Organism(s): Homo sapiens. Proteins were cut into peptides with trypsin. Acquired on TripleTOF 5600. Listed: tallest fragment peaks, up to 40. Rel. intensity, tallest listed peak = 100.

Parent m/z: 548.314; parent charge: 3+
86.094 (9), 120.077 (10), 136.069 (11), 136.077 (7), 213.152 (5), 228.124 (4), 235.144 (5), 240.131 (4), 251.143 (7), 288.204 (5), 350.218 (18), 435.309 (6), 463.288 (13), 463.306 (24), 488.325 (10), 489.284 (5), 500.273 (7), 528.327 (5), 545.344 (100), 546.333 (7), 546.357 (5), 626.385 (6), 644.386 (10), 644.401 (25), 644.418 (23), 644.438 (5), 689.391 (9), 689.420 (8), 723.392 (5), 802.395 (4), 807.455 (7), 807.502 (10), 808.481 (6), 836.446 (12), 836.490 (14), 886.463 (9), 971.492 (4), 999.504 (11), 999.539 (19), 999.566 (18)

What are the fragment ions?
288.204 (y2+), 488.325 (y4+), 545.344 (y5+), 644.418 (y6+), 350.218 (b3+), 463.306 (b4+), 689.391 (b6+), 999.539 (b8+), 500.273 (b8++), 528.327 (y5-NH3+), 435.309 (a4+), 136.077 (Y immonium)

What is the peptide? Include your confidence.
VLHIPEFYVGSILR
Match probability: 99%

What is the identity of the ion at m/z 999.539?
m/z 999.539 is identified as b8+, representing the first 8 residues (VLHIPEFY), charge 1+.

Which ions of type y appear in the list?
y2, y4, y5 and y6.

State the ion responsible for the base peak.
What appears at m/z 545.344 is y5+, namely the last 5 residues (GSILR), charge 1+.

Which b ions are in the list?
b3, b4, b6 and b8.